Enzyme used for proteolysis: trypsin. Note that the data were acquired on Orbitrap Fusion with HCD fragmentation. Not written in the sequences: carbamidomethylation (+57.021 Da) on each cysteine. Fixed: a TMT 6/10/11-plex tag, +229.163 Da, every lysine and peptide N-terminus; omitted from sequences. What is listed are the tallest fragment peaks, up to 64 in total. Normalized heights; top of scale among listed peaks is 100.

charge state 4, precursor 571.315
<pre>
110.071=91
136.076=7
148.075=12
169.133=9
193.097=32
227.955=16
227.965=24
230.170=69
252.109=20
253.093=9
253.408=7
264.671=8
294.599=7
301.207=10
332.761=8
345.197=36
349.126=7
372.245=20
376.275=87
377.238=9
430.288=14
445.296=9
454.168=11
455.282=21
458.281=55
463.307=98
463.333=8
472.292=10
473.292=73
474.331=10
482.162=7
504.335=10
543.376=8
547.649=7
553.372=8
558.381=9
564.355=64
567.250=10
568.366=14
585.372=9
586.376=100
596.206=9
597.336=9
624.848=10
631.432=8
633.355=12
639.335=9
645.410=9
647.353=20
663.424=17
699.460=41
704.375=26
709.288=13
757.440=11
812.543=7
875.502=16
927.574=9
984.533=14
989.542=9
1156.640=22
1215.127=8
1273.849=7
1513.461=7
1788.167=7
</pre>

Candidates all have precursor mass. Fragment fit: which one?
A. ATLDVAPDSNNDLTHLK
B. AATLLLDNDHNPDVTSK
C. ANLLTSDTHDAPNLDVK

Option: B; peptide: AATLLLDNDHNPDVTSK.

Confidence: 99%
Fragment ions: 376.275 -> y1, 463.307 -> y2, 564.355 -> y3, 663.424 -> y4, 875.502 -> y6, 989.542 -> y7, 301.207 -> b1, 372.245 -> b2, 473.292 -> b3, 586.376 -> b4, 699.460 -> b5, 812.543 -> b6, 927.574 -> b7, 1156.640 -> b9, 647.353 -> b10++, 704.375 -> b11++, 645.410 -> y4-H2O, 455.282 -> b3-H2O, 568.366 -> b4-H2O, 445.296 -> a3, 558.381 -> a4, 252.109 -> internal-HN, 253.093 -> internal-DH, 482.162 -> internal-DNDH, 110.071 -> imm(H), 230.170 -> intact tag